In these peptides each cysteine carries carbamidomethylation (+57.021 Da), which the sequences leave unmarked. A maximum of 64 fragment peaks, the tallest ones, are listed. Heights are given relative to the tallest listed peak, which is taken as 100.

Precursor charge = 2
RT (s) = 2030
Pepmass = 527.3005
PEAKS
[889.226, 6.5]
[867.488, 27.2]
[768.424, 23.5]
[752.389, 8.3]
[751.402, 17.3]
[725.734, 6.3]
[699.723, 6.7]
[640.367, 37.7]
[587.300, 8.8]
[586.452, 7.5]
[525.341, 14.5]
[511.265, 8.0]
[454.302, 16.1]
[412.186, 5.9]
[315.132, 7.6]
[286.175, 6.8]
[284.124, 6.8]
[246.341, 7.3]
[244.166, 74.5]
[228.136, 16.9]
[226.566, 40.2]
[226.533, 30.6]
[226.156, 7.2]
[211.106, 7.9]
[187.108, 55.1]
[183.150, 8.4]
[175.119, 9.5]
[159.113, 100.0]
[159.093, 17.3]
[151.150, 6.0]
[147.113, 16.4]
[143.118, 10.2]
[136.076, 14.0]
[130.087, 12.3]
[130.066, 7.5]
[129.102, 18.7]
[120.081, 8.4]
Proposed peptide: SVVQDAPIPK (0.99)
Modifications: none
Formula: C47H80N12O15
Monoisotopic mass: 1052.5866 Da
Intensity explained: 68%
Backbone bonds with an ion: 7 of 9
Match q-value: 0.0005
From protein: Succinyl-CoA:3-ketoacid-coenzyme A transferase (FOMPIDRAFT_158854, S8EPL1)
Location: 31-40
Specificity: one end was not made by the enzyme
Residues the ladder does not order: S1-V2, P7-I8
Ions assigned: 129.102 (y1-H2O) | 130.087 (y1-NH3) | 147.113 (y1) | 159.113 (a2) | 187.108 (b2) | 226.156 (y2-H2O) | 228.136 (internal-VQ) | 244.166 (y2) | 284.124 (internal-DAP) | 286.175 (b3) | 315.132 (internal-QDA) | 412.186 (internal-QDAP) | 454.302 (y4) | 525.341 (y5) | 640.367 (y6) | 751.402 (y7-NH3) | 768.424 (y7) | 867.488 (y8)

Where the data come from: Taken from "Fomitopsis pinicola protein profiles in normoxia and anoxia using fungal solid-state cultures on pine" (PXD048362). Species sampled: Fomitopsis pinicola. The protein sample was treated with trypsin for digestion. Run on Orbitrap Exploris 480.